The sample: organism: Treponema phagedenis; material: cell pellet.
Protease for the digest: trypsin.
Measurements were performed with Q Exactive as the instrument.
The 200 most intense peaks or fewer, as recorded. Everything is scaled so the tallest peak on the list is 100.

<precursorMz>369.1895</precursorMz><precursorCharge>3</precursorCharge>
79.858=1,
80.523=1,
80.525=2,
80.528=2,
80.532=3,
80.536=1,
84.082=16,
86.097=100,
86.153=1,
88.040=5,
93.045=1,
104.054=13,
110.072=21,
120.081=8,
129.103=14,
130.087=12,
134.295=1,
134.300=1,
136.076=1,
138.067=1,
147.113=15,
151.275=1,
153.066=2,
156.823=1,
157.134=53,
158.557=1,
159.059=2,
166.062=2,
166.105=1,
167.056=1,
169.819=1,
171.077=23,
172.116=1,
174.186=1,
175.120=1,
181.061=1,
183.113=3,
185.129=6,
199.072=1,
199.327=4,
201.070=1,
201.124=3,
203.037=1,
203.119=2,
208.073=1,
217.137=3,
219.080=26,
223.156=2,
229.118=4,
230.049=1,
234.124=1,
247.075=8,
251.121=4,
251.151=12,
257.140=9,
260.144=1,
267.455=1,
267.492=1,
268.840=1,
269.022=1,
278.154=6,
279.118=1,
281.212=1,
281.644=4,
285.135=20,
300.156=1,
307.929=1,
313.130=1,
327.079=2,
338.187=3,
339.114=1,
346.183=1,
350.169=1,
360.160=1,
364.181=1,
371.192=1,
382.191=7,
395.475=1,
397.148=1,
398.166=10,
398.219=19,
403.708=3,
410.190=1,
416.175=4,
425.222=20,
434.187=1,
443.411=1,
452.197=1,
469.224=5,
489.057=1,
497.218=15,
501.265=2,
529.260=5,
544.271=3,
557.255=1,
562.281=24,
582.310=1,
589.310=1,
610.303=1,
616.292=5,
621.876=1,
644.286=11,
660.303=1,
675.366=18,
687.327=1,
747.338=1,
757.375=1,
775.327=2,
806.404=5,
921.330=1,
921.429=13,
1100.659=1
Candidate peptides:
1. ALDMLHFMK (0.99)
Elemental formula: C50H80N12O12S2
Calculated mass: 1104.5460 Da
Precursor error: +0.6 ppm
Matched intensity: 81%
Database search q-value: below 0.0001
Source protein: ABC transporter ATP-binding protein (FUT82_10525, A0A0B7GYV7)
Precursor neutral mass: 1104.547 Da
Ions assigned: 84.08 immonium K-NH3, 86.10 immonium L/I, 88.04 immonium D, 104.05 immonium M, 110.07 immonium H, 120.08 immonium F, 129.10 y1-H2O, 130.09 y1-NH3, 147.11 y1, 157.13 a2, 185.13 b2, 201.12 internal LD-CO, 219.08 internal DM-CO, 223.16 internal LH-CO, 229.12 internal LD, 247.08 internal DM, 251.12 internal FM-CO, 251.15 internal LH, 257.14 internal HF-CO, 260.14 y2-H2O, 278.15 y2, 279.12 internal FM, 281.64 y4^2+, 285.14 internal HF, 300.16 b3, 338.19 y5^2+, 360.16 internal LDM, 382.19 internal MLH, 398.22 internal LHF, 403.71 y6^2+, 416.18 internal HFM, 425.22 y3, 497.22 internal DMLH, 529.26 internal MLHF, 544.27 y4-H2O, 562.28 y4, 675.37 y5, 806.40 y6, 921.43 y7